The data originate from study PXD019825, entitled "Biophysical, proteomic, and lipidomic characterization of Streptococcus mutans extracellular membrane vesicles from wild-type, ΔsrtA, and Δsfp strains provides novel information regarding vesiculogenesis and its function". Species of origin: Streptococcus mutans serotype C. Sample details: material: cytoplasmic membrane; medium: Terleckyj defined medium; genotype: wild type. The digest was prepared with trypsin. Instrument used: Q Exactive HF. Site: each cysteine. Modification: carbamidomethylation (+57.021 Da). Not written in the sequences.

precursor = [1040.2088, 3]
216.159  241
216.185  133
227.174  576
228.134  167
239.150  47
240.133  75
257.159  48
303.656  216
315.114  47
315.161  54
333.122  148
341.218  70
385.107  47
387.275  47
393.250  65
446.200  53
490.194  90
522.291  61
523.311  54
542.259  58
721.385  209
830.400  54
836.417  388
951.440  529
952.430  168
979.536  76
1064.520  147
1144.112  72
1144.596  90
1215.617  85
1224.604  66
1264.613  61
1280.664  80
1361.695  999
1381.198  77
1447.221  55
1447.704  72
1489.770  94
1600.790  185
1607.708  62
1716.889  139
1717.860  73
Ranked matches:
* IIMSNLCSEILQVQKPSLIN(+0.98)DAQEFVK	99%
Theoretical neutral mass: 3117.6090 Da
Error: -1.4 ppm
Taxon: Streptococcus mutans
Stretches of unproven order: S4-N5, L6-C7, S8-I10, L11-Q12, V13-Q14, P16-L18, A22-Q23, F25-K27
Fragment assignments: b2 at 227.174 | int. NL at 228.134 | int. QK at 257.159 | int. MSN-H2O at 315.114 | int. MSN at 333.122 | int. LQV at 341.218 | y3 at 393.250 | int. LCSE at 490.194 | y4 at 522.291 | b5-NH3 at 542.259 | y6 at 721.385 | y7 at 836.417 | y8 at 951.440 | y17++ at 979.536 | y9 at 1064.520 | y20++ at 1144.112 | y21-NH3++ at 1215.617 | y22++ at 1280.664 | y12 at 1361.695 | y24++ at 1381.198 | y13 at 1489.770 | y14-NH3 at 1600.790 | y15 at 1716.889